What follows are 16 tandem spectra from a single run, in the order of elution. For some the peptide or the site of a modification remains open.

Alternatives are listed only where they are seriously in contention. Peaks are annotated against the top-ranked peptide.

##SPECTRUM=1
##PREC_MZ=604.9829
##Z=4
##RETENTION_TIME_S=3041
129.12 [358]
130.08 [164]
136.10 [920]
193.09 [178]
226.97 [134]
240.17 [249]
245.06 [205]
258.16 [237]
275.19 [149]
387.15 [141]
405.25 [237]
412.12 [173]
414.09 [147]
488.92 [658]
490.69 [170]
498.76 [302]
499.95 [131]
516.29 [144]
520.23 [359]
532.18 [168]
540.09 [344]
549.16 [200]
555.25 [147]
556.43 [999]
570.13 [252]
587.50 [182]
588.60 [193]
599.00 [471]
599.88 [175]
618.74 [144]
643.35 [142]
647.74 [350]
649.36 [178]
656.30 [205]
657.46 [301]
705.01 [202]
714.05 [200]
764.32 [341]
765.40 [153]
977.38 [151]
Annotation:
m/z 275.19: y2+ +QK
m/z 412.12: y3+ +H
m/z 549.16: y4+ +H
m/z 647.74: y10++
m/z 258.16: b2+ +KE
m/z 405.25: b3+ +F
m/z 520.23: b4+ +D
m/z 649.36: b5+ +E
m/z 764.32: b6+ +D
m/z 129.12: y1-H2O+
m/z 532.18: y4-NH3+
m/z 488.92: y8-H3PO4++
m/z 599.00: y10-H3PO4++
m/z 656.30: y11-H3PO4++
m/z 714.05: y12-H3PO4++
m/z 240.17: b2-H2O+
m/z 387.15: b3-H2O+
m/z 136.10: imm Y
m/z 765.40: b6+ isotope
Candidate: KEFDEDEDDGYDS(+79.97)NEHHQK
Confidence: near certain, 99%

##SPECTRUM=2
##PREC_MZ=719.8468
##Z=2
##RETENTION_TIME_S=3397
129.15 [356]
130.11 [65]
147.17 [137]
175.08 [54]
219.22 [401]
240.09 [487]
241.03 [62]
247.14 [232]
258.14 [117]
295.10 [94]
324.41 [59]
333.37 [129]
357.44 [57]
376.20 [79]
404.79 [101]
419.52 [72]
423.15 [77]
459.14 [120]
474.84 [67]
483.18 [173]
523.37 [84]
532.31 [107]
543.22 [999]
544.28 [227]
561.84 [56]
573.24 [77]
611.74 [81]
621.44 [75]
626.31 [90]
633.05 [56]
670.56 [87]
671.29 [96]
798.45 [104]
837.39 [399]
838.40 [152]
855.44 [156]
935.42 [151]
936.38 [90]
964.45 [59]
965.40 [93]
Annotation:
m/z 175.08: y1+ +R
m/z 543.22: y5+
m/z 935.42: y8+ +PNT(+79.97)
m/z 532.31: y9++ +K
m/z 247.14: b2+ +FV
m/z 376.20: b3+ +E
m/z 626.31: y6-H3PO4+
m/z 837.39: y8-H3PO4+
m/z 483.18: y9-H3PO4++
m/z 523.37: y9-H2O++
m/z 798.45: b7-H3PO4+
m/z 219.22: a2+
m/z 573.24: a5+
m/z 965.40: y9-H3PO4+ or a8+
m/z 671.29: prec-H3PO4++
m/z 544.28: y5+ isotope
m/z 936.38: y8+ isotope
Candidate: FVEKPNT(+79.97)PPSSR
Confidence: near certain, 98%

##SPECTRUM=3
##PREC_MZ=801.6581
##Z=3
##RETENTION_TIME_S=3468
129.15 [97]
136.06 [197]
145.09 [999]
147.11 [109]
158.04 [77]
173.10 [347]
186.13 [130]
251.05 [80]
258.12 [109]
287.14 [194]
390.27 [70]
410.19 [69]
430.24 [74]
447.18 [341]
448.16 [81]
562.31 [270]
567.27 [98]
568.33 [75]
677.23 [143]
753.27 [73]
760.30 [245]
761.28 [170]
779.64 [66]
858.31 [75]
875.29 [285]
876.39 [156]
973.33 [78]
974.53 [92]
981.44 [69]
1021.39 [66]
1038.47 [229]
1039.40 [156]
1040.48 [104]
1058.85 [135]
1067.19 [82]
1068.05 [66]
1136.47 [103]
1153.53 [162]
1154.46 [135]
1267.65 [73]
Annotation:
m/z 147.11: y1+ +K
m/z 390.27: y3+ +NE
m/z 447.18: y4+ +G
m/z 562.31: y5+ +D
m/z 677.23: y6+ +D
m/z 858.31: y7+ +T(+79.97)
m/z 973.33: y8+ +D
m/z 1136.47: y9+ +Y
m/z 1058.85: y18++
m/z 173.10: b2+ +TA
m/z 287.14: b3+ +N
m/z 1267.65: b12+
m/z 129.15: y1-H2O+
m/z 258.12: y2-H2O+
m/z 430.24: y4-NH3+
m/z 760.30: y7-H3PO4+
m/z 875.29: y8-H3PO4+
m/z 1038.47: y9-H3PO4+
m/z 974.53: y17-H3PO4++
m/z 1067.19: y19-H3PO4++
m/z 1021.39: b10-H2O+
m/z 145.09: a2+
m/z 136.06: imm Y
m/z 448.16: y4+ isotope
m/z 876.39: y8-H3PO4+ isotope
Candidate: TANANQTHSNIDYDT(+79.97)DDGNEK
Confidence: near certain, 99%

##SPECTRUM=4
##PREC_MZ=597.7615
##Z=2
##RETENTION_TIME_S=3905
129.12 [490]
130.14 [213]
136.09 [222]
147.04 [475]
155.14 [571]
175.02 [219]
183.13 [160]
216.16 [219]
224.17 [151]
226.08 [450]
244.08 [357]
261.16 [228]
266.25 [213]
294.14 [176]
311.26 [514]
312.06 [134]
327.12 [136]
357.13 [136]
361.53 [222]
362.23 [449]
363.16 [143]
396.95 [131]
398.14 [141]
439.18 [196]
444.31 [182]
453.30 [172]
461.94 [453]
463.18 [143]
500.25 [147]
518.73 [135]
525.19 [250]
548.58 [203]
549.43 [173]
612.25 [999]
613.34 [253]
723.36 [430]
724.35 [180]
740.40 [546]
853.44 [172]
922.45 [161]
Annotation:
m/z 261.16: y2+ +NK
m/z 362.23: y3+ +T
m/z 525.19: y4+ +Y
m/z 612.25: y5+ +S
m/z 740.40: y6+ +Q
m/z 853.44: y7+ +L
m/z 175.02: b2+ +SS
m/z 129.12: y1-H2O+
m/z 922.45: y8-H3PO4+
m/z 461.94: y8-H3PO4++
m/z 244.08: b3-H3PO4+
m/z 357.13: b4-H3PO4+
m/z 147.04: y1+ or a2+
m/z 136.09: imm Y
m/z 363.16: y3+ isotope
m/z 613.34: y5+ isotope
Candidate: SSS(+79.97)LQSYTNK
Confidence: very likely, 95%

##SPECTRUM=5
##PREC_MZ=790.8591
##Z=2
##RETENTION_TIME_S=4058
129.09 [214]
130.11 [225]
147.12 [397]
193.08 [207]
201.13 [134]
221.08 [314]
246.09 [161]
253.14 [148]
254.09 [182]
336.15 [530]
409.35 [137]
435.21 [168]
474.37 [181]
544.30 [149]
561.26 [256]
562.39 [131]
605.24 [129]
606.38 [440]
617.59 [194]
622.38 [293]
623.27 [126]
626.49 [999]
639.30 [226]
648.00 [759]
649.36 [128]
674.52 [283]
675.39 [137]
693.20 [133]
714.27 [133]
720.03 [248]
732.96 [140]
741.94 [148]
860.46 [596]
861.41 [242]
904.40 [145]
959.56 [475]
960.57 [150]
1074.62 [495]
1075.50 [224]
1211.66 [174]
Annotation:
m/z 147.12: y1+ +K
m/z 246.09: y2+ +V
m/z 474.37: y4+ +NN
m/z 561.26: y5+ +S
m/z 674.52: y6+ +I
m/z 860.46: y8+ +GE
m/z 959.56: y9+ +V
m/z 1074.62: y10+ +D
m/z 1211.66: y11+ +H
m/z 606.38: y11++
m/z 622.38: b5+
m/z 129.09: y1-H2O+
m/z 130.11: y1-NH3+
m/z 544.30: y5-NH3+
m/z 648.00: y12-H2O++
m/z 409.35: b4-H3PO4+
m/z 605.24: b5-NH3+
m/z 741.94: prec-H3PO4++
m/z 675.39: y6+ isotope
m/z 861.41: y8+ isotope
m/z 960.57: y9+ isotope
m/z 1075.50: y10+ isotope
Candidate: S(+79.97)TTHDVGEISNNVK
Confidence: toss-up, 50%
Alternative assignments: ST(+79.97)THDVGEISNNVK, long shot, 30%; STT(+79.97)HDVGEISNNVK, long shot, 20%
Localization is not certain.

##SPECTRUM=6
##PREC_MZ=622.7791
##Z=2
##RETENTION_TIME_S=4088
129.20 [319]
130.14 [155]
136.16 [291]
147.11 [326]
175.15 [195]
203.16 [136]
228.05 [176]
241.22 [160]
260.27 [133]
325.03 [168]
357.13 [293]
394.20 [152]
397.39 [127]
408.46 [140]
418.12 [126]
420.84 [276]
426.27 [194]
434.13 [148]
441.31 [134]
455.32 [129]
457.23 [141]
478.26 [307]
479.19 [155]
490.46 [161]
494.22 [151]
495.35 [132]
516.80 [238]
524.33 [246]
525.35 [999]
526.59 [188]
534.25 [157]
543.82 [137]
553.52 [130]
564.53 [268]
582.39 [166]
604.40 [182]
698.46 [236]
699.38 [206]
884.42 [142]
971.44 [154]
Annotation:
m/z 147.11: y1+ +K
m/z 260.27: y2+ +I
m/z 357.13: y3+ +P
m/z 524.33: y4+ +S(+79.97)
m/z 698.46: y6+ +SS
m/z 884.42: y8+ +SV
m/z 971.44: y9+ +S
m/z 129.20: y1-H2O+
m/z 426.27: y4-H3PO4+
Candidate: DGTSSVSSS(+79.97)PIK
Confidence: very likely, 90%
Alternative assignments: DGTSSVS(+79.97)SSPIK, long shot, 5%
Localization is not certain.

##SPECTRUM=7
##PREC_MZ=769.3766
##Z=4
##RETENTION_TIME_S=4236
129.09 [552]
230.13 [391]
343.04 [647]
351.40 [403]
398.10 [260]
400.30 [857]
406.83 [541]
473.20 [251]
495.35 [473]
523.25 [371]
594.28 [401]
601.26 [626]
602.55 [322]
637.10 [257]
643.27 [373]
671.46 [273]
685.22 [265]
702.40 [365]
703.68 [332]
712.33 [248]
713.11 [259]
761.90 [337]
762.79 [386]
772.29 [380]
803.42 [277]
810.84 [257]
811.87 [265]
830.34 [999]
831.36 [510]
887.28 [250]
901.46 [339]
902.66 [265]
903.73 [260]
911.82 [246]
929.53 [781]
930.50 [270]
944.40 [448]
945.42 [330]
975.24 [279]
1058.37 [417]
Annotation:
m/z 343.04: y3+ +PVK
m/z 400.30: y4+ +G
m/z 643.27: y6+ +NE
m/z 772.29: y7+ +E
m/z 887.28: y8+ +D
m/z 944.40: y9+ +G
m/z 1058.37: y10+ +N
m/z 473.20: b4+
m/z 601.26: b5+ +Q
m/z 702.40: b6+ +T
m/z 830.34: b7+ +Q
m/z 929.53: b8+ +V
m/z 975.24: y19-H3PO4++
m/z 685.22: b6-NH3+
m/z 712.33: b13-H3PO4++
m/z 129.09: a1+ or y1-H2O+
m/z 810.84: b14++ or b15-H3PO4++
m/z 831.36: b7+ isotope
m/z 930.50: b8+ isotope
m/z 945.42: y9+ isotope
Candidate: RNTTQTQVVS(+79.97)PTKVPNANNGDENEGPVK
Confidence: very likely, 95%

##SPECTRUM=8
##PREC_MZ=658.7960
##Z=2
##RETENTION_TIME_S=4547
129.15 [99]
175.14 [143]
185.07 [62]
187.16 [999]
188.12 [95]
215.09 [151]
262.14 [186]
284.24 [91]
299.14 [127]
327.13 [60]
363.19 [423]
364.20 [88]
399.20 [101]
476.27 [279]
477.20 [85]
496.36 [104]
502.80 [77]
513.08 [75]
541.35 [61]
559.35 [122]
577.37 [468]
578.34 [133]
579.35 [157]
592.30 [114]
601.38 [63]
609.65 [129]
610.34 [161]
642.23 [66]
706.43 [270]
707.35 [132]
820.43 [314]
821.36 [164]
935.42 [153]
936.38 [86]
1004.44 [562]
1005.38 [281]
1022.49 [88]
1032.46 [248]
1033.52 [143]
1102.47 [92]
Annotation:
m/z 175.14: y1+ +R
m/z 262.14: y2+ +S
m/z 363.19: y3+ +T
m/z 476.27: y4+ +I
m/z 577.37: y5+ +T
m/z 706.43: y6+ +E
m/z 820.43: y7+ +N
m/z 935.42: y8+ +D
m/z 1102.47: y9+ +S(+79.97)
m/z 215.09: b2+ +TL
m/z 1004.44: y9-H3PO4+
m/z 502.80: y9-H3PO4++
m/z 284.24: b3-H3PO4+
m/z 399.20: b4-H3PO4+
m/z 513.08: b5-H3PO4+
m/z 642.23: b6-H3PO4+
m/z 187.16: a2+
m/z 559.35: y5-H2O+ or y10-H3PO4++
m/z 609.65: prec-H3PO4++
m/z 477.20: y4+ isotope
m/z 578.34: y5+ isotope
m/z 707.35: y6+ isotope
m/z 821.36: y7+ isotope
m/z 1005.38: y9-H3PO4+ isotope
Candidate: TLS(+79.97)DNETITSR
Confidence: near certain, 98%

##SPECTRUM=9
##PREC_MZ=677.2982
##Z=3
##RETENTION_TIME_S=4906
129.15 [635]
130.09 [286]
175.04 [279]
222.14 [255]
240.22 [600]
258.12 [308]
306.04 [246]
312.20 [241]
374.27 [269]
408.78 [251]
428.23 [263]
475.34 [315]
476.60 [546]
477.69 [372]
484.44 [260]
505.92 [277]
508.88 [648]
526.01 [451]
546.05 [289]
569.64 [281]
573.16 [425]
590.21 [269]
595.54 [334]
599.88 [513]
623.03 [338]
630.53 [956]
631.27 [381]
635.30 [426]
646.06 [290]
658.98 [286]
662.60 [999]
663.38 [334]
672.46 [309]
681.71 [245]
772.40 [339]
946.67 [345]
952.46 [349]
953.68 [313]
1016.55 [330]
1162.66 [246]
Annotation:
m/z 175.04: y1+ +R
m/z 374.27: y3+ +AQ
m/z 635.30: y5+ +FN
m/z 772.40: y6+ +H
m/z 1016.55: y8+ +PM(+15.99)
m/z 508.88: y8++
m/z 662.60: y11++ +PPL
m/z 258.12: b2+ +EK
m/z 428.23: b4-H3PO4+
Candidate: EKTS(+79.97)T(+79.97)PPLPM(+15.99)HFNAQR
Confidence: toss-up, 55%
Alternative assignments: EKT(+79.97)ST(+79.97)PPLPM(+15.99)HFNAQR, toss-up, 45%
Localization is not certain.

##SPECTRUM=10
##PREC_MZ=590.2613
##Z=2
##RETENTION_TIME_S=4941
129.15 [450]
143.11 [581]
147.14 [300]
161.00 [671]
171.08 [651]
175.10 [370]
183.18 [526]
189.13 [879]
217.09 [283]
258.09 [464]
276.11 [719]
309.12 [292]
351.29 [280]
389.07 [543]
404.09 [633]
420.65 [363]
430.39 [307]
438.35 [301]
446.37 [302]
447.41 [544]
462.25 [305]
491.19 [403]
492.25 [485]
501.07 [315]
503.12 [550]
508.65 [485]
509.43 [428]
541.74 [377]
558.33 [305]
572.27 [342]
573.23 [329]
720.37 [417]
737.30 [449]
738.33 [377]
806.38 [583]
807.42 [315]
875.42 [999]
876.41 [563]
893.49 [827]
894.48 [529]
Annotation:
m/z 175.10: y1+ +R
m/z 389.07: y3+ +LT
m/z 503.12: y4+ +N
m/z 737.30: y6+ +FS
m/z 189.13: b2+ +ST
m/z 893.49: y8-H3PO4+
m/z 171.08: b2-H2O+
m/z 161.00: a2+
m/z 276.11: y2+ or b3+
m/z 806.38: y7-H3PO4+ or b8-H3PO4+
m/z 541.74: prec-H3PO4++
m/z 894.48: y8-H3PO4+ isotope
Candidate: STSS(+79.97)FSNLTR
Confidence: toss-up, 60%
Alternative assignments: STS(+79.97)SFSNLTR, long shot, 30%
Localization is not certain.

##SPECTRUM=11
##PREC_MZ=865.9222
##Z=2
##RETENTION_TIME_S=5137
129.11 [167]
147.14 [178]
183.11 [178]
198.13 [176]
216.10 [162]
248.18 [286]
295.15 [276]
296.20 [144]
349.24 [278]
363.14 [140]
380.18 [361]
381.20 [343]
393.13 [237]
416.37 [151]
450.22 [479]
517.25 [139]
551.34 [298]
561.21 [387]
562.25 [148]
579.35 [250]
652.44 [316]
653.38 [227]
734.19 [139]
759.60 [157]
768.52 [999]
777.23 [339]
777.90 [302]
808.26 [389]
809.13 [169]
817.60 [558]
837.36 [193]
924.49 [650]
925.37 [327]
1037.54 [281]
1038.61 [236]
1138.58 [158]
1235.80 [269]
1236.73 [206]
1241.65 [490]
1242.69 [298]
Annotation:
m/z 147.14: y1+ +K
m/z 248.18: y2+ +T
m/z 349.24: y3+ +T
m/z 450.22: y4+ +T
m/z 551.34: y5+ +T
m/z 652.44: y6+ +T
m/z 837.36: y8+ +NA
m/z 924.49: y9+ +S
m/z 1037.54: y10+ +L
m/z 1138.58: y11+ +T
m/z 1235.80: y12+ +P
m/z 216.10: b2+ +QS
m/z 129.11: y1-H2O+
m/z 198.13: b2-H2O+
m/z 925.37: y9+ isotope
m/z 1038.61: y10+ isotope
m/z 1236.73: y12+ isotope
Candidate: QSIS(+79.97)PTLSNATTTTTK
Confidence: very likely, 90%
Alternative assignments: QS(+79.97)ISPTLSNATTTTTK, long shot, 10%
Localization is not certain.

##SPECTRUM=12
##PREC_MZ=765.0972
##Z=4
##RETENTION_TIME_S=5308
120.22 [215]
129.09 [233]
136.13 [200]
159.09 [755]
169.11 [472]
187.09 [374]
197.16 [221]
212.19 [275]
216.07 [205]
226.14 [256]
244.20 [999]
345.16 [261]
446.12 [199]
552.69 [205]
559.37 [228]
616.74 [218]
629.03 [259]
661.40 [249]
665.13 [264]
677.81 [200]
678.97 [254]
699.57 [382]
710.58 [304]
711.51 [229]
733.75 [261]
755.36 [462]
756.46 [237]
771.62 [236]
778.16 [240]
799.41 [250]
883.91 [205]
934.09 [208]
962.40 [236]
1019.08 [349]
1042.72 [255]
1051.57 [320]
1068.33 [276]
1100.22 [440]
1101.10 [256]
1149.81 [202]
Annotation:
m/z 244.20: y2+ +PK
m/z 345.16: y3+ +T
m/z 446.12: y4+ +T
m/z 559.37: y5+ +L
m/z 755.36: y7+ +PV
m/z 710.58: y12++
m/z 1100.22: y19++
m/z 733.75: y19+++
m/z 1149.81: y20++ +V
m/z 799.41: y21+++ +P
m/z 187.09: b2+ +AD
m/z 1068.33: b19++
m/z 129.09: y1-H2O+
m/z 226.14: y2-H2O+
m/z 661.40: y12-H3PO4++
m/z 883.91: y16-H3PO4++
m/z 169.11: b2-H2O+
m/z 159.09: a2+
m/z 120.22: imm F
m/z 136.13: imm Y
m/z 756.46: y7+ isotope
Candidate: ADFTNNPVNGYNESDHGRM(+15.99)S(+79.97)PVLTTPK
Confidence: very likely, 95%

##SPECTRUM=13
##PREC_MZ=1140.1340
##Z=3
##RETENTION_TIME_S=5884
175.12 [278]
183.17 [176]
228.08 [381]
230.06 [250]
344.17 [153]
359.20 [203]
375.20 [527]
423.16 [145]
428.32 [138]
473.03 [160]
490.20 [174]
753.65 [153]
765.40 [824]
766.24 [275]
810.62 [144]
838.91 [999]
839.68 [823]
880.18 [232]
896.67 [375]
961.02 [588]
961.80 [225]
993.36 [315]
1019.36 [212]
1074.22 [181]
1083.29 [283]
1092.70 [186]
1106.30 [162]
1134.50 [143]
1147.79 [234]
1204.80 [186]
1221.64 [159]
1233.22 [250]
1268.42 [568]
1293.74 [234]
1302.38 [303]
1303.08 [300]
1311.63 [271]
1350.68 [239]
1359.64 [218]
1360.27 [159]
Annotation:
m/z 175.12: y1+ +R
m/z 375.20: y3+ +AE
m/z 490.20: y4+ +D
m/z 765.40: y6+ +FQ
m/z 880.18: y7+ +D
m/z 993.36: y8+ +L
m/z 1092.70: y9+ +V
m/z 1221.64: y10+ +E
m/z 753.65: y12++ +RQ
m/z 810.62: y13++ +N
m/z 838.91: y14++ +G
m/z 896.67: y15++ +D
m/z 961.02: y16++ +E
m/z 1083.29: y18++ +ED
m/z 1147.79: y19++ +E
m/z 1233.22: y21++ +GN
m/z 1360.27: y23++ +S(+79.97)S
m/z 228.08: b2+ +IN
m/z 473.03: y4-NH3+
m/z 1204.80: y20++ or b21-H2O++
m/z 1134.50: prec-H2O+++
m/z 766.24: y6+ isotope
Candidate: INNDENS(+79.97)SGNEEDEDGNRQEVLDFQDAER
Confidence: toss-up, 55%
Alternative assignments: INNDENSS(+79.97)GNEEDEDGNRQEVLDFQDAER, toss-up, 45%
Localization is not certain.

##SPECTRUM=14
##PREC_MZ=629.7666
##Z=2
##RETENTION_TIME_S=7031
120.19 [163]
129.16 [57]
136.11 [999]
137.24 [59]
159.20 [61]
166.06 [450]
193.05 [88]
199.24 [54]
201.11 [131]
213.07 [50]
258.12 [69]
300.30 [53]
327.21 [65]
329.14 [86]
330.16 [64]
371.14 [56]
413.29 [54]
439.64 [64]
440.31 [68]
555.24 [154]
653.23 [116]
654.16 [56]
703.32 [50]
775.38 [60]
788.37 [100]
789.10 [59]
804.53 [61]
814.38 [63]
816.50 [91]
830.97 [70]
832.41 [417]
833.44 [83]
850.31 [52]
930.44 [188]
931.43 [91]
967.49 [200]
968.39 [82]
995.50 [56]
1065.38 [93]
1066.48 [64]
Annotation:
m/z 166.06: y1+ +F
m/z 329.14: y2+ +Y
m/z 258.12: b2+ +RT
m/z 653.23: b5+ +S(+79.97)LD
m/z 930.44: b8+ +YGG
m/z 703.32: y6-H2O+
m/z 327.21: b3-H3PO4+
m/z 440.31: b4-H3PO4+
m/z 555.24: b5-H3PO4+
m/z 775.38: b7-H3PO4+
m/z 832.41: b8-H3PO4+
m/z 995.50: b9-H3PO4+
m/z 129.16: a1+
m/z 788.37: a6+
m/z 1065.38: a9+
m/z 120.19: imm F
m/z 136.11: imm Y
m/z 654.16: b5+ isotope
m/z 833.44: b8-H3PO4+ isotope
m/z 931.43: b8+ isotope
Candidate: RTS(+79.97)LDYGGYF
Confidence: very likely, 90%
Alternative assignments: RT(+79.97)SLDYGGYF, long shot, 10%
Localization is not certain.

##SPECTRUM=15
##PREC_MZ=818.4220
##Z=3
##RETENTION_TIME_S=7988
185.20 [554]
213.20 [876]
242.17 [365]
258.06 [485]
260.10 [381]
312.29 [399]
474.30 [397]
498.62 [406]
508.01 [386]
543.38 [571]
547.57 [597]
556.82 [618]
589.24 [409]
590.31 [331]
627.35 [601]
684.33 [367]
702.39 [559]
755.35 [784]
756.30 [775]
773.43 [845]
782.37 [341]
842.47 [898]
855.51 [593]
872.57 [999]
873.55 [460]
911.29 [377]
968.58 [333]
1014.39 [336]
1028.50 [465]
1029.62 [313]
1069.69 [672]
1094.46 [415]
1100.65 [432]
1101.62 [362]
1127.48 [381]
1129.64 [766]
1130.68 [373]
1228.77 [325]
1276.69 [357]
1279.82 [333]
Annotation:
m/z 260.10: y2+ +LK
m/z 474.30: y4+ +TL
m/z 589.24: y5+ +D
m/z 702.39: y6+ +I
m/z 773.43: y7+ +A
m/z 872.57: y8+ +V
m/z 1100.65: y10+ +EV
m/z 1228.77: y11+ +Q
m/z 258.06: b2+ +RT
m/z 782.37: b6+
m/z 911.29: b7+ +E
m/z 556.82: b9++ +NS
m/z 242.17: y2-H2O+
m/z 684.33: b6-H3PO4+
m/z 1014.39: b9-H3PO4+
m/z 1127.48: b10-H3PO4+
m/z 873.55: y8+ isotope
m/z 1101.62: y10+ isotope
Candidate: RTQS(+79.97)TQENSLQEVVAIDTLLK
Confidence: toss-up, 60%
Alternative assignments: RTQST(+79.97)QENSLQEVVAIDTLLK, long shot, 25%; RT(+79.97)QSTQENSLQEVVAIDTLLK, long shot, 15%
Localization is not certain.

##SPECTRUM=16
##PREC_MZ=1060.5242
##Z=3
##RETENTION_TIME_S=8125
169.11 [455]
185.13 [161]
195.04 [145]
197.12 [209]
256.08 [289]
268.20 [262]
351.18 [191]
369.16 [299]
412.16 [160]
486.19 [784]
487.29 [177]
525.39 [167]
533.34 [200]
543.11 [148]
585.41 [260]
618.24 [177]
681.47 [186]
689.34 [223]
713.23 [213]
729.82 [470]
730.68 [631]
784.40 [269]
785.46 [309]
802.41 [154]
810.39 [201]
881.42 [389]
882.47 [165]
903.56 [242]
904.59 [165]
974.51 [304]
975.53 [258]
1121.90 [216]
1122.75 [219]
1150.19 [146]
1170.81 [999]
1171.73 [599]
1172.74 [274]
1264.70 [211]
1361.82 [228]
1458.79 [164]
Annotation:
m/z 195.04: y3++ +LTR
m/z 486.19: y4+ +P
m/z 585.41: y5+ +V
m/z 785.46: y7+ +TV
m/z 1264.70: y11+
m/z 1361.82: y12+ +P
m/z 681.47: y12++
m/z 1458.79: y13+ +P
m/z 729.82: y13++
m/z 1121.90: y20++
m/z 256.08: b3-H2O+
m/z 369.16: b4-H2O+
m/z 487.29: y4+ isotope
Candidate: TATISAES(+79.97)PPPLQYNAPPSYNDTVVPLTR
Confidence: toss-up, 50%
Alternative assignments: TATIS(+79.97)AESPPPLQYNAPPSYNDTVVPLTR, long shot, 15%; T(+79.97)ATISAESPPPLQYNAPPSYNDTVVPLTR, long shot, 10%; TAT(+79.97)ISAESPPPLQYNAPPSYNDTVVPLTR, long shot, 10%
Localization is not certain.

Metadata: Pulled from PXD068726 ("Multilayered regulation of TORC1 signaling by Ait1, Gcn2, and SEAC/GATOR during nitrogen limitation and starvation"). The sample derives from Saccharomyces cerevisiae. The study examines how the TORC1 regulators Ait1, Gcn2 and SEAC/GATOR tune TORC1 signalling in budding yeast as cells shift from glutamine to proline medium and then to complete nitrogen starvation. Phosphoproteomics, with total protein measured from the enrichment flow-through, is compared across mutant strains and nitrogen conditions. Protease for the digest: trypsin. What were the spectra measured on? Orbitrap Fusion Lumos. Fragments were measured at unit resolution, so match them within 0.5 m/z.